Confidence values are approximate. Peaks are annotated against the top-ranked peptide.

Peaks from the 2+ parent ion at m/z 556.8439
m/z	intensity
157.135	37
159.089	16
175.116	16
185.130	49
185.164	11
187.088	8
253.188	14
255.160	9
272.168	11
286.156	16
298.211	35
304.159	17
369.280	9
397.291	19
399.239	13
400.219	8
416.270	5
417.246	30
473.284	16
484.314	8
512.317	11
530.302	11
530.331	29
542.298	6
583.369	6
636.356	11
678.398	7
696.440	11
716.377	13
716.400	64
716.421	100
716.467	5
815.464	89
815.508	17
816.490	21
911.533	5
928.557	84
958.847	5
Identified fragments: 175.116 -> y1+, 304.159 -> y2+, 417.246 -> y3+, 530.331 -> y4+, 716.400 -> y5+, 815.464 -> y6+, 928.557 -> y7+, 185.130 -> b2+, 298.211 -> b3+, 583.369 -> b5+, 696.440 -> b6+, 286.156 -> y2-H2O+, 399.239 -> y3-H2O+, 400.219 -> y3-NH3+, 512.317 -> y4-H2O+, 911.533 -> y7-NH3+, 157.135 -> a2+, 542.298 -> internal-WLLE, 159.089 -> imm W
Potential peptides:
* ALLVWLLER, confident
Mods: none
Calculated monoisotopic mass: 1111.6754 Da
Precursor mass error: -1.9 ppm
Matched intensity: 64%
Backbone bonds with an ion: 7 of 8
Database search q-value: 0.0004
Precursor neutral mass: 1111.673 Da
Order not fixed by the main ion series: A1-L2

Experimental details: Recorded for this sample: organism: Mycobacterium bovis BCG; medium: Sauton medium; extract: SDS-PAGE gel band, in-gel trypsin digest. The digesting enzyme was trypsin. Source instrument: TripleTOF 5600.